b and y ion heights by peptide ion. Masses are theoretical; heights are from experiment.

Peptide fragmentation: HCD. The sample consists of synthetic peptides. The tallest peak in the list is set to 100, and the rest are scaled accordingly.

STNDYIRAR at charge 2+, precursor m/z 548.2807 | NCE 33
175.119;54 [y1]
189.087;14 [b2]
246.156;11 [y2]
339.706;100 [y5(2+)]
397.219;11 [y6(2+)]
418.157;10 [b4]
454.241;19 [y7(2+)]
504.765;16 [y8(2+)]
515.341;5 [y4]
678.405;8 [y5]
850.405;9 [b7]
921.442;11 [b8]

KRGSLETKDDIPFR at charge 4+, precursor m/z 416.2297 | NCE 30
175.119;11 [y1]
210.124;28 [y3(2+)]
215.132;1 [b4(2+)]
271.674;2 [b5(2+)]
285.203;1 [b2]
322.187;18 [y2]
336.195;2 [b6(2+)]
339.189;2 [b9(3+)]
377.532;21 [b10(3+)]
386.719;1 [b7(2+)]
415.226;2 [b11(3+)]
419.240;100 [y3]
429.257;1 [b4]
445.740;1 [y7(2+)]
450.767;3 [b8(2+)]
508.280;7 [b9(2+)]
511.939;1 [y13(3+)]
532.324;6 [y4]
542.341;2 [b5]
565.794;40 [b10(2+)]
617.327;1 [y10(2+)]
622.336;6 [b11(2+)]
647.351;2 [y5]
671.383;3 [b6]
762.378;2 [y6]
772.431;2 [b7]
900.526;1 [b8]

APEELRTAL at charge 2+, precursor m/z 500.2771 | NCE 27
132.102;3 [y1]
169.097;8 [b2]
203.139;1 [y2]
298.140;3 [b3]
304.187;1 [y3]
348.687;1 [b6(2+)]
399.211;5 [b7(2+)]
416.232;1 [y7(2+)]
427.182;3 [b4]
434.730;7 [b8(2+)]
460.288;4 [y4]
464.759;100 [y8(2+)]
540.266;1 [b5]
573.372;8 [y5]
696.367;1 [b6]
702.414;14 [y6]
797.415;2 [b7]
831.457;26 [y7]
868.452;2 [b8]
928.510;4 [y8]

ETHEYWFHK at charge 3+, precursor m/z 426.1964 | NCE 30
142.589;4 [y2(2+)]
147.113;37 [y1]
216.124;5 [y3(2+)]
284.172;74 [y2]
368.156;11 [b3]
431.240;100 [y3]
497.199;12 [b4]
497.209;12 [b7(2+)]
523.746;24 [y7(2+)]
565.738;14 [b8(2+)]
574.270;5 [y8(2+)]
617.319;47 [y4]
780.383;12 [y5]
909.425;8 [y6]

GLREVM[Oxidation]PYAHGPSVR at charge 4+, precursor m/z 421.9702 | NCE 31
171.113;7 [b2]
175.119;17 [y1]
229.640;11 [y4(2+)]
258.150;6 [y5(2+)]
278.166;4 [b5(2+)]
326.680;28 [y6(2+)]
327.214;4 [b3]
328.507;8 [y9(3+)]
351.684;4 [b6(2+)]
361.219;15 [y3]
362.198;16 [y7(2+)]
443.730;21 [y8(2+)]
456.257;16 [b4]
458.272;26 [y4]
492.257;100 [y9(2+)]
504.254;3 [b14(3+)]
505.589;10 [y13(3+)]
515.294;56 [y5]
555.325;44 [b5]
652.353;24 [y6]
702.360;4 [b6]
723.390;30 [y7]
886.453;11 [y8]

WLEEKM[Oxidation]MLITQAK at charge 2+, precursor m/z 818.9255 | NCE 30
147.113;34 [y1]
218.150;65 [y2]
300.171;59 [b2]
346.208;27 [y3]
429.213;40 [b3]
447.256;100 [y4]
539.259;7 [b8(2+)]
540.301;9 [y9(2+)]
558.256;20 [b4]
560.340;21 [y5]
669.344;26 [y11(2+)]
673.424;12 [y6]
725.886;33 [y12(2+)]
951.500;45 [y8]
1077.511;11 [b8]
1079.595;29 [y9]
1190.595;10 [b9]
1208.638;20 [y10]
1337.680;40 [y11]

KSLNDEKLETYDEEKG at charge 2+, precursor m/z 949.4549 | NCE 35
204.134;100 [y2]
216.134;7 [b2]
329.218;13 [b3]
333.177;28 [y3]
443.261;10 [b4]
462.219;27 [y4]
558.288;29 [b5]
577.246;17 [y5]
687.331;23 [b6]
718.849;18 [b12(2+)]
740.310;11 [y6]
783.370;7 [b13(2+)]
815.426;23 [b7]
841.357;15 [y7]
847.891;11 [b14(2+)]
885.407;11 [y15(2+)]
911.939;10 [b15(2+)]
928.510;13 [b8]
970.400;18 [y8]
1057.552;13 [b9]
1083.484;19 [y9]
1211.579;9 [y10]
1340.622;10 [y11]
1565.733;6 [b13]

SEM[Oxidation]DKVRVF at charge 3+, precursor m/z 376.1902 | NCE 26
166.086;13 [y1]
217.082;13 [b2]
260.666;1 [y4(2+)]
265.155;2 [y2]
304.123;1 [b5(2+)]
324.713;9 [y5(2+)]
364.117;1 [b3]
382.227;9 [y6(2+)]
421.256;18 [y3]
431.708;8 [b7(2+)]
455.744;100 [y7(2+)]
479.144;1 [b4]
520.266;70 [y8(2+)]
520.324;12 [y4]
648.419;6 [y5]
763.446;8 [y6]

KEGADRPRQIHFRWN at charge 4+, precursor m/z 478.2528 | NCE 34
133.061;5 [y1]
258.145;1 [b2]
319.140;1 [y2]
329.169;1 [b6(2+)]
380.188;2 [y5(2+)]
430.234;2 [b11(3+)]
436.730;1 [y6(2+)]
470.594;19 [y10(3+)]
475.241;1 [y3]
501.230;2 [b5]
531.290;1 [b13(3+)]
532.615;1 [y12(3+)]
551.622;41 [y13(3+)]
594.636;100 [y14(3+)]
622.310;6 [y4]
627.336;7 [y9(2+)]
754.384;1 [b7]
759.369;3 [y5]
872.453;1 [y6]
1000.511;1 [y7]